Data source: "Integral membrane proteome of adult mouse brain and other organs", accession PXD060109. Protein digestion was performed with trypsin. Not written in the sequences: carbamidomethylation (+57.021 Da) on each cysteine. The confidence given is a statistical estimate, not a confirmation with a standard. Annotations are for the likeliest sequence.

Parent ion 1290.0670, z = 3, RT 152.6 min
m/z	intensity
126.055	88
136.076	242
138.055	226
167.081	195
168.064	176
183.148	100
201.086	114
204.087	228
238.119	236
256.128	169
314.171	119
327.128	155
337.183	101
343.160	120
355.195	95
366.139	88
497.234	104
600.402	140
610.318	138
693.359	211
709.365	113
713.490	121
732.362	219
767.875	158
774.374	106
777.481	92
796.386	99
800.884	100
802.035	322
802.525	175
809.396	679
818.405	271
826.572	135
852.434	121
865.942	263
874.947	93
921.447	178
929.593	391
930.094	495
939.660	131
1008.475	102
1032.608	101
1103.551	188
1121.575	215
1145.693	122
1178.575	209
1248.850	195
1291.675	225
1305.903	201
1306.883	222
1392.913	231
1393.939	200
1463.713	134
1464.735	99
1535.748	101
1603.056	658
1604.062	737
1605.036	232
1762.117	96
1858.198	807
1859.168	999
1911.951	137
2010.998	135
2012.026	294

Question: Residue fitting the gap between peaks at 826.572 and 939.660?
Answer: The match is leucine or isoleucine (L/I): gap 113.088, residue mass 113.084.

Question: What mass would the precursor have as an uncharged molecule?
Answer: By the relation M = (m/z − 1.00728) × 3, M is 3867.179 Da.

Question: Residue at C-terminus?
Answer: The residue is lysine (K).

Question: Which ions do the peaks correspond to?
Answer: 600.402 y(5); 713.490 y(6); 826.572 y(7); 939.660 y(8); 1248.850 y(11); 1305.903 y(12); 1392.913 y(13); 1603.056 y(15); 802.035 y(15)^2; 1858.198 y(18); 929.593 y(18)^2; 201.086 b(2); 314.171 b(3); 693.359 b(6); 921.447 b(8); 1008.475 b(9); 1121.575 b(10); 1178.575 b(11); 1291.675 b(12); 1463.713 b(14); 732.362 b(14)^2; 767.875 b(15)^2; 818.405 b(16)^2; 874.947 b(17)^2; 1911.951 b(18); 2010.998 b(19); 1103.551 b(10)-H2O; 809.396 b(16)-H2O^2; 865.942 b(17)-H2O^2; 238.119 internal-PSA-H2O; 256.128 internal-PSA; 343.160 internal-GLGD; 355.195 internal-VPSA; 136.076 imm(Y); 930.094 y(18)^2 isotope; 1604.062 y(15) isotope

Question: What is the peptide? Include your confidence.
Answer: AELIEHPMSIGLGDATLYVPSAPLSGPVLILILNILK
ID confidence: very high, 99%

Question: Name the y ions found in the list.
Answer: y5, y6, y7, y8, y11, y12, y13, y15 and y18.

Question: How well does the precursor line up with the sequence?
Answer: We calculate m/z 1290.0685, so the error is -1.1 ppm.